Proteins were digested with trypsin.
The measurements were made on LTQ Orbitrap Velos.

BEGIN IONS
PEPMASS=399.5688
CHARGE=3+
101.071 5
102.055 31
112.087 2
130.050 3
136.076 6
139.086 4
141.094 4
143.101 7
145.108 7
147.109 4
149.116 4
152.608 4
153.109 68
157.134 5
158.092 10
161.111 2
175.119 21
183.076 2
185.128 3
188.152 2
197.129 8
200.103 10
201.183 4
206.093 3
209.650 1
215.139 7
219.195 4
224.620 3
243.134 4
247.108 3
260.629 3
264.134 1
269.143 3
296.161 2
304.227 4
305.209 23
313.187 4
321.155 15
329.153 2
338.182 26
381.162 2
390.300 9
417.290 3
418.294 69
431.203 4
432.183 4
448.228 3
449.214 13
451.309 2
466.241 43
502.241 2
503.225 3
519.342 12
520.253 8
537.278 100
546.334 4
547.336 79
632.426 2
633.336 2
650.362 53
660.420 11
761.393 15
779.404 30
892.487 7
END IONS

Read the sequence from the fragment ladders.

The 3+ precursor at m/z 399.5688 corresponds to a neutral mass of 1195.685 Da.

The y ladder begins at 19.018 (water plus a proton) and is read from the C-terminus:
y1 175.119: +156.101 = R
y2 338.182: +163.063 = Y
y3 466.241: +128.059 = Q
y4 537.278: +71.037 = A
y5 650.362: +113.084 = L/I
y6 779.404: +129.042 = E
Mass difference, last y ion to MH+: 417.29 = L/I with the terminal +304.21

b ions in order from the N-terminus, measured from a proton (1.007):
b1 418.294: +417.287 = L/I with the terminal +304.21
b2 547.336: +129.042 = E
b3 660.420: +113.084 = L/I

[iTRAQ8plex]-LELAQYR is the matched peptide, and its calculated mass is 1195.687 Da. The mass differences alone cannot distinguish L from I.

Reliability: 99%
What each peak is: immonium Q at 101.071; immonium E at 102.055; immonium R-NH3 at 112.087; immonium Y at 136.076; int LA-CO at 157.134; y1-NH3 at 158.092; y1 at 175.119; int LA at 185.128; int AQ at 200.103; int EL-CO at 215.139; int EL at 243.134; y4-NH3++ at 260.629; y4++ at 269.143; int LAQ at 313.187; y2-NH3 at 321.155; y2 at 338.182; a1 at 390.300; b1 at 418.294; y3-H2O at 448.228; y3-NH3 at 449.214; y3 at 466.241; a2 at 519.342; y4-NH3 at 520.253; y4 at 537.278; b2 at 547.336; a3 at 632.426; y5-NH3 at 633.336; y5 at 650.362; b3 at 660.420; y6-H2O at 761.393; y6 at 779.404